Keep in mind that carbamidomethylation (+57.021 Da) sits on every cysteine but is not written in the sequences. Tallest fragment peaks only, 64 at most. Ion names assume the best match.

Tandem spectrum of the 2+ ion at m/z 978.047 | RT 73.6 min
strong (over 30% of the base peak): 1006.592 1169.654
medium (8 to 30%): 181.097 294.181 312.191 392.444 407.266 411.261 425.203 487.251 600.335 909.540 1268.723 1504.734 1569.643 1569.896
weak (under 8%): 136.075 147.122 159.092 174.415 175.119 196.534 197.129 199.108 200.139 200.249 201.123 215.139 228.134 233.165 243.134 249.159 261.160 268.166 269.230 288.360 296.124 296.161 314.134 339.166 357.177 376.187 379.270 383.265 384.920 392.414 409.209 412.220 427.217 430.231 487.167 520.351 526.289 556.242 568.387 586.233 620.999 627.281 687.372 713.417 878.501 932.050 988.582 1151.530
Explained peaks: 430.231 y4; 487.251 y5 +G; 600.335 y6 +I; 713.417 y7 +I; 909.540 y9 +PV; 1006.592 y10 +P; 1169.654 y11 +Y; 1268.723 y12 +V; 261.160 b2 +IF; 376.187 b3 +D; 687.372 b6 +PTL; 412.220 y4-H2O; 988.582 y10-H2O; 233.165 a2; 181.097 PT-H2O internal; 197.129 PV internal; 199.108 PT internal; 215.139 TL internal; 268.166 IGP internal; 294.181 PPV internal; 296.124 DPT-H2O internal; 312.191 PTL internal; 314.134 DPT internal; 383.265 VIIG internal; 407.266 PPVI internal; 411.261 PTLV internal; 427.217 DPTL internal; 520.351 PPVII internal; 136.075 immonium Y
Best candidate: IFDPTLVYPPVIIGPEGK
Confidence: firm, 99%
Other contenders: n/a
Calculated mass: 1954.0816 Da
Bond coverage: 10 of 17
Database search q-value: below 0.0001
Protein's organism: Schistosoma mansoni

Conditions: Taxon: Schistosoma mansoni. Proteolysis was carried out with trypsin.